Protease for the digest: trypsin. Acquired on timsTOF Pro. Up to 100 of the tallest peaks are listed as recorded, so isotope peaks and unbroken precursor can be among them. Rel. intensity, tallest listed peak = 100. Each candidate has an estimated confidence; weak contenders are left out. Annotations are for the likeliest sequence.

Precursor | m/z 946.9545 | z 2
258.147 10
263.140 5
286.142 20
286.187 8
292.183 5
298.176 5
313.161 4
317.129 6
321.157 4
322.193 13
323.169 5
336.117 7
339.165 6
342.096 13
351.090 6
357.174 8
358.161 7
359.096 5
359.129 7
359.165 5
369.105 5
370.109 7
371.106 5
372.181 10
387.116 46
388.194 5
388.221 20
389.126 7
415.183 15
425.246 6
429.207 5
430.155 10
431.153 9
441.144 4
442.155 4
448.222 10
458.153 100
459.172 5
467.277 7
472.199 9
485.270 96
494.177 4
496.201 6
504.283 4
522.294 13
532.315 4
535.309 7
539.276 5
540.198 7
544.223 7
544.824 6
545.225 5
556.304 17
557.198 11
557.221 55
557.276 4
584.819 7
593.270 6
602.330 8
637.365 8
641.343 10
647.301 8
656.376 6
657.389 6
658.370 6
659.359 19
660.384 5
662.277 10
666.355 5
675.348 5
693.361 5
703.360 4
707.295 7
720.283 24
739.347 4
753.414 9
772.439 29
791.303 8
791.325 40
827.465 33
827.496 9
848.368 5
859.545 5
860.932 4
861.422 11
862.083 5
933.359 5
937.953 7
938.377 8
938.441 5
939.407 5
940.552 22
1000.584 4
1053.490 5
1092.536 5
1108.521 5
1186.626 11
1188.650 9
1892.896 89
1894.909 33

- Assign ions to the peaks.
  1892.896 (parent), 772.439 (y6), 286.142 (b3), 659.359 (y5), 556.304 (y9-H2O++), 415.183 (b4), 522.294 (y4), 322.193 (y2), 1186.626 (y10), 641.343 (y5-H2O), 258.147 (a3), 707.295 (b6), 544.223 (b5), 937.953 (parent-H2O++), 584.819 (y10-H2O++), 666.355 (y11-H2O++), 545.225 (b5 M+1), 938.441 (parent-NH3++), 675.348 (y11++), 504.283 (y4-H2O), 860.932 (y14++)

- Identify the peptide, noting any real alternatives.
  1) GDLEEYGEDLLHTVFR - confident, 99%

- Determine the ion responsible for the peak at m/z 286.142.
  The ion at m/z 286.142 is b3, corresponding to the first 3 residues (GDL), charge 1+.

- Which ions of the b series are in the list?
  b3, b4, b5 and b6.

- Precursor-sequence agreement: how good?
  The error is -0.4 ppm relative to the theoretical m/z of 946.9549.